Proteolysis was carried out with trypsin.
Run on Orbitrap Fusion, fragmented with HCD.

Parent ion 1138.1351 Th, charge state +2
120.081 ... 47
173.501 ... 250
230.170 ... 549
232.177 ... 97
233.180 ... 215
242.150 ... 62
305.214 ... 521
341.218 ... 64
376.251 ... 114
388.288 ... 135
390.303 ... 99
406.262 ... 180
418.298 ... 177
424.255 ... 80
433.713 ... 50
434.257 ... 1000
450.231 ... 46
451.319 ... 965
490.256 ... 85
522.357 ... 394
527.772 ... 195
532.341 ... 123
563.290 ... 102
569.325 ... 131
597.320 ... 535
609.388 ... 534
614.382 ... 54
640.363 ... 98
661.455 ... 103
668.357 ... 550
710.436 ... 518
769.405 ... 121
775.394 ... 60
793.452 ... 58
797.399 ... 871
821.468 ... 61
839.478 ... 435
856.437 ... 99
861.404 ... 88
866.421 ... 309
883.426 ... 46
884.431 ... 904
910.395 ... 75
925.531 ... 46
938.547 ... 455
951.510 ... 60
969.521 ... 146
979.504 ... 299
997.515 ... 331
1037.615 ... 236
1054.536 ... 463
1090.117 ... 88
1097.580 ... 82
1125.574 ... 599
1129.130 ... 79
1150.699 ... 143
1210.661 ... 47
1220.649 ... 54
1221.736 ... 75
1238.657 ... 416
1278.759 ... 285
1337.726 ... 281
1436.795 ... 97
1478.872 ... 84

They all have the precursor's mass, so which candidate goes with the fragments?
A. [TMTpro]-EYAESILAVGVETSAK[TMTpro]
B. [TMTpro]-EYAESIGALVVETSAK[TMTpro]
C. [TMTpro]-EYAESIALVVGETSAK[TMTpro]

B ([TMTpro]-EYAESIGALVVETSAK[TMTpro]). Looking at matched b and y ions, we get 16 for A, 22 for B and 14 for C.

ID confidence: 99%
Peaks accounted for: int(IGA) at 242.150, intact tag at 305.214, int(GALV) at 341.218, a1 at 406.262, b1 at 434.257, y1 at 451.319, y2 at 522.357, a2 at 569.325, b2 at 597.320, y3 at 609.388, a3 at 640.363, b3 at 668.357, y4 at 710.436, a4 at 769.405, b4 at 797.399, y5-H2O at 821.468, y5 at 839.478, a5 at 856.437, b5-H2O at 866.421, b5 at 884.431, y6 at 938.547, a6 at 969.521, b6-H2O at 979.504, b6 at 997.515, y7 at 1037.615, b7 at 1054.536, a8 at 1097.580, b8 at 1125.574, p-H2O^2+ at 1129.130, y8 at 1150.699, a9 at 1210.661, b9-H2O at 1220.649, y9 at 1221.736, b9 at 1238.657, y10 at 1278.759, b10 at 1337.726, b11 at 1436.795, y12 at 1478.872